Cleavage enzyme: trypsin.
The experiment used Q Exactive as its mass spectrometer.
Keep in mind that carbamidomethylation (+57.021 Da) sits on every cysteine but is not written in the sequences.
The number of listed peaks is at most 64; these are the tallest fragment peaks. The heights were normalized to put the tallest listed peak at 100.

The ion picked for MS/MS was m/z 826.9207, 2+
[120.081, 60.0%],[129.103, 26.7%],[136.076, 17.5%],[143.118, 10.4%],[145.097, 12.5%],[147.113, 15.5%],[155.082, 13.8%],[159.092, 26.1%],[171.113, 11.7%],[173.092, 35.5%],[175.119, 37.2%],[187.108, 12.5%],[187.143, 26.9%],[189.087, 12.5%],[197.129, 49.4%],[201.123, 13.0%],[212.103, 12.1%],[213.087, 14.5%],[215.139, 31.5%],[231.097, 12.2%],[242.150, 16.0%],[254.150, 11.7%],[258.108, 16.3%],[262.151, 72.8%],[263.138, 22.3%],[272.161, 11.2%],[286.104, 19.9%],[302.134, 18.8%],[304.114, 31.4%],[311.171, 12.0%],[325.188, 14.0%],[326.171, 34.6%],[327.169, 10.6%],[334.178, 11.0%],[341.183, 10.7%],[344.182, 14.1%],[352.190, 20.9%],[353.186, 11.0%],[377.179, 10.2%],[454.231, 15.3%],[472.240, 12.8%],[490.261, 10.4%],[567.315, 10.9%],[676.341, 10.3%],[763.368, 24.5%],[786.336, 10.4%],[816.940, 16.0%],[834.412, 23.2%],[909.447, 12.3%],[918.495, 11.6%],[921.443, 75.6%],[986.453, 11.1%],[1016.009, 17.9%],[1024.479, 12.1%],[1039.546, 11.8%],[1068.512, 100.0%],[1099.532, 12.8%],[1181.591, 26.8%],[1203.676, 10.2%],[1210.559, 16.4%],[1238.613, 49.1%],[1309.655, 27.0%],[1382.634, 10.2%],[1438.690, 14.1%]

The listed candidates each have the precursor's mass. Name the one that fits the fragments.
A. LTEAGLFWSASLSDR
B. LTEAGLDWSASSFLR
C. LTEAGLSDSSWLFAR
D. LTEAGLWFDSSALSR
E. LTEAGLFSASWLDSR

Option E, LTEAGLFSASWLDSR. Counting the matched b and y ions gives 12 for A, 9 for B, 9 for C, 10 for D and 16 for E.

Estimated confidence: 99%
Interpreted peaks:
120.081  imm(F)
143.118  int(GL-CO)
159.092  imm(W)
171.113  int(GL)
175.119  y1
187.143  a2
197.129  b2-H2O
213.087  int(TE-H2O)
215.139  b2
231.097  int(TE)
242.150  int(AGL)
258.108  int(EAG)
262.151  y2
302.134  int(TEA)
326.171  b3-H2O
344.182  b3
377.179  y3
454.231  b5-H2O
472.240  b5
490.261  y4
567.315  b6-H2O
676.341  y5
763.368  y6
834.412  y7
921.443  y8
1068.512  y9
1181.591  y10
1238.613  y11
1309.655  y12
1438.690  y13